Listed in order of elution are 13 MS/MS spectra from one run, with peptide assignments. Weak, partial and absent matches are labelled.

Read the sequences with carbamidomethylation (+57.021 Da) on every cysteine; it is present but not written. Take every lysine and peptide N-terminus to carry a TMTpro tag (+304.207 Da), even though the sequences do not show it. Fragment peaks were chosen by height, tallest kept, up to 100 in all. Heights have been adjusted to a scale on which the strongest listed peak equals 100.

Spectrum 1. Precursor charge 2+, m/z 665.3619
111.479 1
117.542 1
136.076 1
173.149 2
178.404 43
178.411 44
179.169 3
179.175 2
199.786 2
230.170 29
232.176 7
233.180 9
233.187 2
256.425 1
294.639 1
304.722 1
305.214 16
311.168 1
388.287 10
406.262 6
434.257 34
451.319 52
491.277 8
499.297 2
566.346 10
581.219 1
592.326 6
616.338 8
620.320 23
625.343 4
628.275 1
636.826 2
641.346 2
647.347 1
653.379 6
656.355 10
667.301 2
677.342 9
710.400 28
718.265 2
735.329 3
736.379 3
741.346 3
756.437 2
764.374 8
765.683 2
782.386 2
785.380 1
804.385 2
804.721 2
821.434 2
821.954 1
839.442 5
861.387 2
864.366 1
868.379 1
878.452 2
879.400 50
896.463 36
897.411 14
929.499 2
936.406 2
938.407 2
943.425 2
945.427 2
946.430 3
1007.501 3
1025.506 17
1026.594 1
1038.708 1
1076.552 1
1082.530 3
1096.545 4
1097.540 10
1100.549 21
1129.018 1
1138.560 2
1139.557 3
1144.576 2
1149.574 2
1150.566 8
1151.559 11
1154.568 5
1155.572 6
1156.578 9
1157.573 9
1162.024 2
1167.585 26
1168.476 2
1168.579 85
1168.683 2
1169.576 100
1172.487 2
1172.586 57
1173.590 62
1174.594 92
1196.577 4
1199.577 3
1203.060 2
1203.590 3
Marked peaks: 451.319 [y1], 566.346 [y2], 653.379 [y3], 710.400 [y4], 839.442 [y5], 896.463 [y6], 434.257 [b1], 491.277 [b2], 620.320 [b3], 677.342 [b4], 764.374 [b5], 879.400 [b6], 821.434 [y5-H2O], 878.452 [y6-H2O], 861.387 [b6-H2O], 406.262 [a1], 592.326 [a3], 736.379 [a5], 656.355 [precursor-H2O²⁺], 305.214 [tag ion]
Best match: EGEGSDK (prob. 99%)
Modified residues: only the fixed ones
Matched intensity: 28%
Source protein: Thyroid hormone receptor-associated protein 3 (THRAP3, Q9Y2W1)
Observed mass: 1328.709 Da

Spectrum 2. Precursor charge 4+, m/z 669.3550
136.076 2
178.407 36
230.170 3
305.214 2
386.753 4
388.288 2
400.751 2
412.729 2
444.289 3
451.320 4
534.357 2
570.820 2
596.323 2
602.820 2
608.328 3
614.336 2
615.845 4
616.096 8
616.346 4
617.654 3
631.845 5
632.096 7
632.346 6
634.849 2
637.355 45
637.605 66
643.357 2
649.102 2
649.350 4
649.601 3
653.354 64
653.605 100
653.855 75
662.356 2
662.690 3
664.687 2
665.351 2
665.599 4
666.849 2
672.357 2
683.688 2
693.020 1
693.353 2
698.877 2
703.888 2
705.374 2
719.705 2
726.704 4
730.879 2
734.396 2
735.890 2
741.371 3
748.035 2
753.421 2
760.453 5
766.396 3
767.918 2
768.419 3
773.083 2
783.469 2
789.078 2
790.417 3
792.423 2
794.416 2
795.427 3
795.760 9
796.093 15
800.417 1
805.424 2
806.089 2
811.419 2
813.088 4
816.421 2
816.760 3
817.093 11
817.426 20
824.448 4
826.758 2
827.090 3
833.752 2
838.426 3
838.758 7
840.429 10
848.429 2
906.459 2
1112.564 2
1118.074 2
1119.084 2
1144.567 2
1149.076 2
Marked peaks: 451.320 [y1], 824.448 [y4], 412.729 [y4²⁺], 735.890 [y9²⁺], 400.751 [b4²⁺], 602.820 [b7²⁺], 666.849 [b8²⁺], 730.879 [b9²⁺], 766.396 [b10²⁺], 617.654 [b12³⁺], 693.020 [b14³⁺], 534.357 [y2-CH4SO], 760.453 [y4-CH4SO], 703.888 [y9-CH4SO²⁺], 783.469 [b4-NH3], 653.354 [precursor-CH4SO⁴⁺], 136.076 [imm Y], 305.214 [tag ion], 653.605 [precursor-CH4SO⁴⁺ iso1], 653.855 [precursor-CH4SO⁴⁺ iso2], 693.353 [b14³⁺ iso1]
Best match: RPLEM[Oxidation]EQQQAYRPEM[Oxidation]K (prob. 90%)
Modified residues: oxidation on M5 and oxidation on M15
Matched intensity: 43%
Source protein: Heterogeneous nuclear ribonucleoprotein U-like protein 1 (HNRNPUL1, Q9BUJ2)
Observed mass: 2673.391 Da

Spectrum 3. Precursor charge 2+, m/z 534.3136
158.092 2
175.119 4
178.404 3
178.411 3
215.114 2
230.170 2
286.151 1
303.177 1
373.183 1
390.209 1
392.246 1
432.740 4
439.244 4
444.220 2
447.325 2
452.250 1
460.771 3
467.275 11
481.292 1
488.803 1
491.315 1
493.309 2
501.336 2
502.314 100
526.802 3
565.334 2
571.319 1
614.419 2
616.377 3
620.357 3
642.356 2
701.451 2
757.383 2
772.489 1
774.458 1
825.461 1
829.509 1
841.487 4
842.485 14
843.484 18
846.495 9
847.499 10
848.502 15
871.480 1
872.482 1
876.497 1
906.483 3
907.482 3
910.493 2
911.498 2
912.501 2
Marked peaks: 175.119 [y1], 303.177 [y3], 390.209 [y4], 616.377 [y6], 452.250 [b1], 565.334 [b2], 158.092 [y1-NH3], 215.114 [y2-NH3], 286.151 [y3-NH3], 373.183 [y4-NH3], 501.336 [b2-CH4SO], 614.419 [b3-CH4SO], 701.451 [b4-CH4SO], 772.489 [b5-CH4SO], 829.509 [b6-CH4SO], 502.314 [precursor-CH4SO²⁺]
Best match: M[Oxidation]LLSAGR (prob. 90%)
Modified residues: oxidation on M1
Matched intensity: 48%
Source protein: WD repeat-containing protein 43 (WDR43, Q15061)
Observed mass: 1066.613 Da
Likely also present: SVEPQDAGPLER (3+, m/z 534.62): 491.315 [b2], 571.319 [y5], 620.357 [b3], 642.356 [y6], 757.383 [y7]

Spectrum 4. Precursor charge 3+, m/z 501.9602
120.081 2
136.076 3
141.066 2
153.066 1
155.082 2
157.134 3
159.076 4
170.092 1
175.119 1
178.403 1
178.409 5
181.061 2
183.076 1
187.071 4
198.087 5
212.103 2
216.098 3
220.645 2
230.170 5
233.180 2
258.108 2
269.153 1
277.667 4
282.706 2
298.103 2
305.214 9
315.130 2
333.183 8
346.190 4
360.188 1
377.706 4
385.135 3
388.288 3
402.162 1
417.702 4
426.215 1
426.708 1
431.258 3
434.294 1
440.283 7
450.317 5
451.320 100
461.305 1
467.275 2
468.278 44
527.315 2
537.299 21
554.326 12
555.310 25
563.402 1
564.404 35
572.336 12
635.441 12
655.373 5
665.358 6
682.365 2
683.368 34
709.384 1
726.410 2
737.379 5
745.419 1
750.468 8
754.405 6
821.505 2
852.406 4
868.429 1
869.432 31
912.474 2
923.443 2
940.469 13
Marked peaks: 451.320 [y1], 564.404 [y2], 282.706 [y2²⁺], 635.441 [y3], 750.468 [y4], 821.505 [y5], 468.278 [b1], 555.310 [b2], 683.368 [b3], 754.405 [b4], 869.432 [b5], 940.469 [b6], 434.294 [y1-NH3], 537.299 [b2-H2O], 665.358 [b3-H2O], 737.379 [b4-NH3], 852.406 [b5-NH3], 923.443 [b6-NH3], 440.283 [a1], 527.315 [a2], 655.373 [a3], 726.410 [a4], 912.474 [a6], 159.076 [int(AD-CO)], 187.071 [int(AD)], 198.087 [int(SQ-H2O)], 216.098 [int(SQ)], 258.108 [int(ADA)], 315.130 [int(QAD)], 402.162 [int(SQAD)], 136.076 [imm Y], 305.214 [tag ion]
Best match: YSQADALK (prob. 99%)
Modified residues: only the fixed ones
Matched intensity: 79%
Observed mass: 1502.859 Da

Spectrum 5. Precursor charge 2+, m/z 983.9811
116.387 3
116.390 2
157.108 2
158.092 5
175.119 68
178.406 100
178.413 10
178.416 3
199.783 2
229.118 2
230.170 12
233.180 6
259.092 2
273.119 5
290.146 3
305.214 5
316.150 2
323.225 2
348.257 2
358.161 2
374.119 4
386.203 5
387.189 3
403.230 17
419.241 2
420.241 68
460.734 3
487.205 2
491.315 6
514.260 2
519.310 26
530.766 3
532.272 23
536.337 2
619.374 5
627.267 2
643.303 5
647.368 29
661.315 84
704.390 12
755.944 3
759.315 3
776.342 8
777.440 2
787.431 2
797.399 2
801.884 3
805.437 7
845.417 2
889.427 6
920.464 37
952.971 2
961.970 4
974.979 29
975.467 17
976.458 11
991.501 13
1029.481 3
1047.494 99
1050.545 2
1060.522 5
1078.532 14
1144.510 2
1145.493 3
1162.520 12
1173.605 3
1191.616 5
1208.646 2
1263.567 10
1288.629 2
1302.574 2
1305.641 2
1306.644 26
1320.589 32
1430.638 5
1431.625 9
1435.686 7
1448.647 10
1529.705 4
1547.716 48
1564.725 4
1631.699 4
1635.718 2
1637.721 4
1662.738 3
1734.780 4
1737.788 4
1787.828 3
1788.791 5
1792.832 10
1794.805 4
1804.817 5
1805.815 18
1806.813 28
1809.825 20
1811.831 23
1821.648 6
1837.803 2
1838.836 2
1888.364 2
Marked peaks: 175.119 [y1], 290.146 [y2], 403.230 [y3], 532.272 [y4], 661.315 [y5], 776.342 [y6], 889.427 [y7], 976.458 [y8], 1047.494 [y9], 1162.520 [y10], 1263.567 [y11], 1320.589 [y12], 1448.647 [y13], 1547.716 [y14], 420.241 [b1], 519.310 [b2], 647.368 [b3], 704.390 [b4], 805.437 [b5], 920.464 [b6], 991.501 [b7], 1078.532 [b8], 1191.616 [b9], 1306.644 [b10], 1435.686 [b11], 1564.725 [b12], 1792.832 [b14], 157.108 [y1-H2O], 158.092 [y1-NH3], 273.119 [y2-NH3], 386.203 [y3-NH3], 514.260 [y4-H2O], 643.303 [y5-H2O], 759.315 [y6-NH3], 1029.481 [y9-H2O], 1144.510 [y10-H2O], 1145.493 [y10-NH3], 1302.574 [y12-H2O], 1430.638 [y13-H2O], 1431.625 [y13-NH3], 1529.705 [y14-H2O], 787.431 [b5-H2O], 1060.522 [b8-H2O], 1173.605 [b9-H2O], 1288.629 [b10-H2O], 491.315 [a2], 619.374 [a3], 777.440 [a5], 974.979 [precursor-H2O²⁺], 975.467 [precursor-NH3²⁺], 229.118 [int(LD)], 259.092 [int(EE)], 316.150 [int(SLD)], 358.161 [int(LDE)], 374.119 [int(DEE)], 387.189 [int(DASL)], 487.205 [int(LDEE)], 305.214 [tag ion]
Best match: DVQGTDASLDEELDR (prob. 99%)
Modified residues: only the fixed ones
Matched intensity: 73%
Source protein: Stomatin-like protein 2, mitochondrial (STOML2, Q9UJZ1)
Observed mass: 1965.948 Da

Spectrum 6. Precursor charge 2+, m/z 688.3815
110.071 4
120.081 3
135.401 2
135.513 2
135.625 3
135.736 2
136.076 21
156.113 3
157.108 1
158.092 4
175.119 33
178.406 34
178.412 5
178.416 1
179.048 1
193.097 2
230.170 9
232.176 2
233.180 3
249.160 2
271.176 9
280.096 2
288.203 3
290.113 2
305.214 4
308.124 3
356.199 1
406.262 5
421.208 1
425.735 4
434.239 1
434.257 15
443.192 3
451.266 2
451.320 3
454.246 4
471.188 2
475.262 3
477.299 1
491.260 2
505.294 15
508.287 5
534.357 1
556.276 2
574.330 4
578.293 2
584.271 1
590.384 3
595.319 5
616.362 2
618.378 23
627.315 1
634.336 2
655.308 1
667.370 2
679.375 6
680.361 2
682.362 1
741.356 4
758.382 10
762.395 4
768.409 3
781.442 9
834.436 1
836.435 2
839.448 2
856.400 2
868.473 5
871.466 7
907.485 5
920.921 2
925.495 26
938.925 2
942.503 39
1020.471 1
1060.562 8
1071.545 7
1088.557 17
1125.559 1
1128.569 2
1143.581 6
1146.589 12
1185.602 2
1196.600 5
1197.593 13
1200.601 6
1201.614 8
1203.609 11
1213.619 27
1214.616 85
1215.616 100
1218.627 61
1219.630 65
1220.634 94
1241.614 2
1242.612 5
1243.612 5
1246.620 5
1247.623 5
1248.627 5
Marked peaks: 175.119 [y1], 288.203 [y2], 451.266 [y3], 508.287 [y4], 595.319 [y5], 758.382 [y6], 871.466 [y7], 942.503 [y8], 434.257 [b1], 505.294 [b2], 618.378 [b3], 781.442 [b4], 868.473 [b5], 925.495 [b6], 1088.557 [b7], 157.108 [y1-H2O], 158.092 [y1-NH3], 271.176 [y2-NH3], 434.239 [y3-NH3], 491.260 [y4-NH3], 578.293 [y5-NH3], 741.356 [y6-NH3], 907.485 [b6-H2O], 406.262 [a1], 477.299 [a2], 590.384 [a3], 1060.562 [a7], 679.375 [precursor-H2O²⁺], 290.113 [int(YSG-H2O)], 308.124 [int(YSG)], 421.208 [int(IYSG)], 471.188 [int(YSGY)], 136.076 [imm Y], 305.214 [tag ion]
Best match: EAIYSGYIR (prob. 99%)
Modified residues: only the fixed ones
Matched intensity: 31%
Source protein: Structural maintenance of chromosomes flexible hinge domain-containing protein 1 (SMCHD1, A6NHR9)
Observed mass: 1374.748 Da

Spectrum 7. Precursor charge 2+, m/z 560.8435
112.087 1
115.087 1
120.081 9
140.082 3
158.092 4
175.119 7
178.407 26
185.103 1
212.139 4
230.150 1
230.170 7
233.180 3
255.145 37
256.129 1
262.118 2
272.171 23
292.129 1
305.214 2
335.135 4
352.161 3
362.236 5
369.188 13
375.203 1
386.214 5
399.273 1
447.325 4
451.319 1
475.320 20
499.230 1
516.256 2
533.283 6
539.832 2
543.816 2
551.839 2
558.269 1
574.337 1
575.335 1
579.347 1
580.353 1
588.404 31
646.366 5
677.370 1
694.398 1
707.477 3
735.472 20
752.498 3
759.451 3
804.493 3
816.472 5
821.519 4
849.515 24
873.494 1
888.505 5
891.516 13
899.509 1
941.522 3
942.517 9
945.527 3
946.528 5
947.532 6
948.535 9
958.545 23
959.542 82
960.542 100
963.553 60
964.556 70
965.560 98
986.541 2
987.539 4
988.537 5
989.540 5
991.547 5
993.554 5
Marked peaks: 175.119 [y1], 272.171 [y2], 386.214 [y3], 533.283 [y4], 646.366 [y5], 759.451 [y6], 362.236 [b1], 475.320 [b2], 588.404 [b3], 735.472 [b4], 849.515 [b5], 158.092 [y1-NH3], 255.145 [y2-NH3], 369.188 [y3-NH3], 516.256 [y4-NH3], 447.325 [a2], 707.477 [a4], 821.519 [a5], 551.839 [precursor-H2O²⁺], 375.203 [int(IFN)], 112.087 [imm R-NH3], 120.081 [imm F], 305.214 [tag ion]
Best match: GLIFNPR (prob. 99%)
Modified residues: only the fixed ones
Matched intensity: 28%
Source protein: WASH complex subunit 5 (WASHC5, Q12768)
Observed mass: 1119.672 Da

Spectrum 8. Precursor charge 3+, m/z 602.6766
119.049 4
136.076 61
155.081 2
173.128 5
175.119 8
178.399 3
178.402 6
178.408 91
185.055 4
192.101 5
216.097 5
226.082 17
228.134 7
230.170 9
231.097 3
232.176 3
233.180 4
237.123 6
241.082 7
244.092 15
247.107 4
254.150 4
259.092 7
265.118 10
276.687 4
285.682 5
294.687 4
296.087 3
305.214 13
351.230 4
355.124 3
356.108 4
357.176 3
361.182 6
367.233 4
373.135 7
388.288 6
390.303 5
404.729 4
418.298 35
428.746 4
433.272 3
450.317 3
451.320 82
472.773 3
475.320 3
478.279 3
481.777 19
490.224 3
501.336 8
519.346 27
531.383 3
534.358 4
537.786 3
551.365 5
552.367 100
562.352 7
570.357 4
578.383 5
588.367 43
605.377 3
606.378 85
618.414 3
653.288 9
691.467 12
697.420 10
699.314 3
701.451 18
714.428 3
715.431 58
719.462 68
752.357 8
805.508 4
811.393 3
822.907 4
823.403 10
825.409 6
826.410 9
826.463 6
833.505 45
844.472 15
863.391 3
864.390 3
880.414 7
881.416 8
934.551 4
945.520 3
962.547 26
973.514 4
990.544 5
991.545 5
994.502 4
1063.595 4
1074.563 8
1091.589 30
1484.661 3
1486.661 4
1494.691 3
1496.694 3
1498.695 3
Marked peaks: 451.320 [y1], 552.367 [y2], 276.687 [y2²⁺], 715.431 [y3], 844.472 [y4], 973.514 [y5], 418.298 [b1], 519.346 [b2], 606.378 [b3], 719.462 [b4], 833.505 [b5], 962.547 [b6], 1091.589 [b7], 534.358 [y2-H2O], 697.420 [y3-H2O], 826.463 [y4-H2O], 501.336 [b2-H2O], 588.367 [b3-H2O], 701.451 [b4-H2O], 945.520 [b6-NH3], 1074.563 [b7-NH3], 390.303 [a1], 578.383 [a3], 691.467 [a4], 805.508 [a5], 934.551 [a6], 1063.595 [a7], 216.097 [int(NE-CO)], 226.082 [int(NE-H2O)], 228.134 [int(LN)], 231.097 [int(EE-CO)], 237.123 [int(YT-CO)], 241.082 [int(EE-H2O)], 244.092 [int(NE)], 247.107 [int(YT-H2O)], 259.092 [int(EE)], 265.118 [int(YT)], 355.124 [int(NEE-H2O)], 357.176 [int(LNE)], 373.135 [int(NEE)], 136.076 [imm Y], 305.214 [tag ion]
Best match: LTSLNEEYTK (prob. 99%)
Modified residues: only the fixed ones
Matched intensity: 71%
Source protein: DNA mismatch repair protein Msh2 (MSH2, P43246)
Observed mass: 1805.008 Da

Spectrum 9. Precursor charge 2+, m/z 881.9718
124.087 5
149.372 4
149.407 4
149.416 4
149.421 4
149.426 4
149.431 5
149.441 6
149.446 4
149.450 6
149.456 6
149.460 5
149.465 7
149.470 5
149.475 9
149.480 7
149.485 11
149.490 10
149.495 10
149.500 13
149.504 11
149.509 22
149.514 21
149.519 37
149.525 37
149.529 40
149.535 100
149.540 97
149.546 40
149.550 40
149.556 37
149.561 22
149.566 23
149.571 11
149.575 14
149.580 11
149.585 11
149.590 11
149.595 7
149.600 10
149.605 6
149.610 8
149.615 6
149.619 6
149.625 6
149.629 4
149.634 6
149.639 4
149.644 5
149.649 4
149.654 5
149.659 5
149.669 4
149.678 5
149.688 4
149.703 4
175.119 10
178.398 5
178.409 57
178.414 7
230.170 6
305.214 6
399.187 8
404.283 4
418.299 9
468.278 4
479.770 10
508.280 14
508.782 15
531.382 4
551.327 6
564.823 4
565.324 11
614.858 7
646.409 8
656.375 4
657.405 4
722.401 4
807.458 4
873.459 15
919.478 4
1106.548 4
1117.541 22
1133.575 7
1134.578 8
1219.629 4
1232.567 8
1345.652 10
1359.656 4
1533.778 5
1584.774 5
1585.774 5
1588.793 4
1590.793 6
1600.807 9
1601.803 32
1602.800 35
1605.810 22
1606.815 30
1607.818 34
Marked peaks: 175.119 [y1], 657.405 [y5], 1117.541 [y9], 1232.567 [y10], 1345.652 [y11], 418.299 [b1], 531.382 [b2], 646.409 [b3], 1106.548 [b7], 1219.629 [b8], 873.459 [precursor-NH3²⁺], 305.214 [tag ion]
Best match: LLDCGNELLQQR (prob. 90%)
Modified residues: only the fixed ones
Matched intensity: 8%
Source protein: RecQ-like DNA helicase BLM (BLM, P54132)
Observed mass: 1761.929 Da

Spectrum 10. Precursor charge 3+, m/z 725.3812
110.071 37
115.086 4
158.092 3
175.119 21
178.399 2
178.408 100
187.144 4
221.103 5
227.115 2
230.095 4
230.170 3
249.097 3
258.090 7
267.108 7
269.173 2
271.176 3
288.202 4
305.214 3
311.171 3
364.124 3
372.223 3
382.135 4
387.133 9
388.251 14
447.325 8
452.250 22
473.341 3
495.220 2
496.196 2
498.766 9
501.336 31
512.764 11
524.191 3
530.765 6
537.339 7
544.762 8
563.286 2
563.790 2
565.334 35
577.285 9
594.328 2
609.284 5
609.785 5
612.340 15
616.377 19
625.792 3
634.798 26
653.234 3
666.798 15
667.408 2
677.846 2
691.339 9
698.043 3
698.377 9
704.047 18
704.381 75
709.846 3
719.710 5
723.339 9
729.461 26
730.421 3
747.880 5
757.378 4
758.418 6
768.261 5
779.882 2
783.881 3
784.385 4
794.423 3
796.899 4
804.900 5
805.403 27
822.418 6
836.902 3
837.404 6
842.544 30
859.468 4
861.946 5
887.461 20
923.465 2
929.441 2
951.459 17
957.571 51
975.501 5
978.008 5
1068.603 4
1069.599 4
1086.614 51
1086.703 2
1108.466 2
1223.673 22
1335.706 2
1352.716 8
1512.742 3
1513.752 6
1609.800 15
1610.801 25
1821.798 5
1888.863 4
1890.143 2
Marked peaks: 175.119 [y1], 288.202 [y2], 616.377 [y5], 729.461 [y6], 842.544 [y7], 957.571 [y8], 1086.614 [y9], 1223.673 [y10], 612.340 [y10²⁺], 1352.716 [y11], 1512.742 [y12], 1609.800 [y13], 805.403 [y13²⁺], 861.946 [y14²⁺], 452.250 [b1], 565.334 [b2], 822.418 [b4], 951.459 [b5], 544.762 [b6²⁺], 609.284 [b7²⁺], 666.798 [b8²⁺], 723.339 [b9²⁺], 779.882 [b10²⁺], 836.902 [b11²⁺], 158.092 [y1-NH3], 271.176 [y2-NH3], 372.223 [y3-NH3], 1068.603 [y9-H2O], 501.336 [b2-CH4SO], 758.418 [b4-CH4SO], 887.461 [b5-CH4SO], 537.339 [a2], 794.423 [a4], 923.465 [a5], 704.047 [precursor-CH4SO³⁺], 719.710 [precursor-NH3³⁺], 230.095 [int(PC-CO)], 249.097 [int(EH-H2O)], 258.090 [int(PC)], 267.108 [int(EH)], 364.124 [int(HED-H2O)], 382.135 [int(HED)], 387.133 [int(PCE)], 495.220 [int(HEDL)], 524.191 [int(PCEH)], 653.234 [int(PCEHE)], 768.261 [int(PCEHED)], 110.071 [imm H], 305.214 [tag ion], 609.785 [b7²⁺ iso1], 837.404 [b11²⁺ iso1], 1069.599 [y9-H2O iso1], 1610.801 [y13 iso1]
Best match: M[Oxidation]IPCEHEDLLNITLR (prob. 99%)
Modified residues: oxidation on M1
Matched intensity: 62%
Source protein: Kinesin-associated protein 3 (KIFAP3, Q92845)
Observed mass: 2173.122 Da

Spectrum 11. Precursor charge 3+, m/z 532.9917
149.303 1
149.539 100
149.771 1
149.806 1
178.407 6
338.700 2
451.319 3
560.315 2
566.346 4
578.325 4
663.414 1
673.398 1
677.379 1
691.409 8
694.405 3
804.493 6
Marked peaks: 451.319 [y1], 566.346 [y2], 694.405 [y3], 578.325 [b2], 691.409 [b3], 804.493 [b4], 677.379 [y3-NH3], 338.700 [y3-H2O²⁺], 560.315 [b2-H2O], 673.398 [b3-H2O], 663.414 [a3]
Best match: WSLLVQDK (prob. 99%)
Modified residues: only the fixed ones
Matched intensity: 24%
Source protein: Protein NYNRIN (NYNRIN, Q9P2P1)
Observed mass: 1595.953 Da

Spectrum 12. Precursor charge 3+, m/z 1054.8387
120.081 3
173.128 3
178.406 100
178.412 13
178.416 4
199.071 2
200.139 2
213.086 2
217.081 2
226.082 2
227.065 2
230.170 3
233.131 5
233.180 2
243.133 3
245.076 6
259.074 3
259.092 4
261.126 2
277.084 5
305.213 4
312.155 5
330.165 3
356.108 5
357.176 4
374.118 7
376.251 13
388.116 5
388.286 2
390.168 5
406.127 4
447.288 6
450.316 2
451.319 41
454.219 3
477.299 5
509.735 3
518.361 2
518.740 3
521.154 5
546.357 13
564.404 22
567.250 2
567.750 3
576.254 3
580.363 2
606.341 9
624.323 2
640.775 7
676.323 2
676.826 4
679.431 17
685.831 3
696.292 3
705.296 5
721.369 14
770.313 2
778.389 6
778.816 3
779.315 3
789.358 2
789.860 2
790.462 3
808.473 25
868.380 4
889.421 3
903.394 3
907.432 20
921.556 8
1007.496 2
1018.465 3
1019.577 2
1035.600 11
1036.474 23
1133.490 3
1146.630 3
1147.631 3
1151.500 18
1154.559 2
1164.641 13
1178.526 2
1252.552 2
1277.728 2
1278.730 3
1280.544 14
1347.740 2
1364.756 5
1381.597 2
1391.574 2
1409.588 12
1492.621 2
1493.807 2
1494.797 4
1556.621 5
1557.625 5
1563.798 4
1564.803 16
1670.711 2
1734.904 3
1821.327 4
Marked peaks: 451.319 [y1], 564.404 [y2], 679.431 [y3], 808.473 [y4], 921.556 [y5], 1035.600 [y6], 1164.641 [y7], 1277.728 [y8], 1364.756 [y9], 1493.807 [y10], 376.251 [b1], 477.299 [b2], 606.341 [b3], 721.369 [b4], 778.389 [b5], 907.432 [b6], 1036.474 [b7], 1151.500 [b8], 1280.544 [b9], 1409.588 [b10], 1556.621 [b11], 790.462 [y4-H2O], 1146.630 [y7-H2O], 1347.740 [y9-NH3], 889.421 [b6-H2O], 1018.465 [b7-H2O], 1133.490 [b8-H2O], 1391.574 [b10-H2O], 1492.621 [b11-CH4SO], 1252.552 [a9], 1381.597 [a10], 199.071 [int(ES-H2O)], 217.081 [int(ES)], 227.065 [int(ED-H2O)], 233.131 [int(M[Oxidation]I-CO)], 243.133 [int(IE)], 245.076 [int(ED)], 259.074 [int(EM[Oxidation]-H2O)], 259.092 [int(EE)], 261.126 [int(M[Oxidation]I)], 277.084 [int(EM[Oxidation])], 312.155 [int(IES-H2O)], 330.165 [int(IES)], 356.108 [int(EED-H2O)], 357.176 [int(IEN)], 374.118 [int(EED)], 388.116 [int(EEM[Oxidation]-H2O)], 390.168 [int(EM[Oxidation]I)], 406.127 [int(EEM[Oxidation])], 521.154 [int(DEEM[Oxidation])], 305.213 [tag ion], 1147.631 [y7-H2O iso1], 1494.797 [y10 iso1], 1557.625 [b11 iso1]
Best match: ATEDGEEDEEM[Oxidation]IESIENLEDLK (prob. 99%)
Modified residues: oxidation on M11
Matched intensity: 61%
Source protein: DNA replication licensing factor MCM2 (MCM2, P49736)
Observed mass: 3161.494 Da

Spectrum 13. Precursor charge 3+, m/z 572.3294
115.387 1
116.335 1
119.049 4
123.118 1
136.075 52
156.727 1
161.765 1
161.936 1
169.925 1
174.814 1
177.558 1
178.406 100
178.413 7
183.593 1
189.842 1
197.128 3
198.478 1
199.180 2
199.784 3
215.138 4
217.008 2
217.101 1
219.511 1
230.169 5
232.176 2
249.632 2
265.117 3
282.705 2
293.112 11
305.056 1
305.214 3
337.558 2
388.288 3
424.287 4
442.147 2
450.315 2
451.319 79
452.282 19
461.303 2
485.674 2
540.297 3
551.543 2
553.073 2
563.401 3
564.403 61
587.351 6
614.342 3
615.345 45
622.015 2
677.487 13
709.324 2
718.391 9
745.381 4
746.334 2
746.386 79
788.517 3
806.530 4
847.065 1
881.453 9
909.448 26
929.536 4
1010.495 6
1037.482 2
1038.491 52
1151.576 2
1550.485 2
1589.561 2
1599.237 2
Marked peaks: 451.319 [y1], 564.403 [y2], 282.705 [y2²⁺], 677.487 [y3], 806.530 [y4], 452.282 [b1], 615.345 [b2], 746.386 [b3], 909.448 [b4], 1038.491 [b5], 1151.576 [b6], 788.517 [y4-H2O], 424.287 [a1], 587.351 [a2], 718.391 [a3], 881.453 [a4], 1010.495 [a5], 265.117 [int(YE-CO)], 293.112 [int(YE)], 136.075 [imm Y], 305.214 [tag ion]
Best match: FYMYEILK (prob. 50%) / FYMYELLK (prob. 50%)
I/L variants: identical fragment masses.
Observed mass: 1713.966 Da

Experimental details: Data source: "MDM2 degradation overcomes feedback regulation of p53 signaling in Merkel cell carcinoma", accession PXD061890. organism=Homo sapiens. Digestion of the proteins employed trypsin. The spectra come from Orbitrap Fusion Lumos, and fragmentation was by HCD.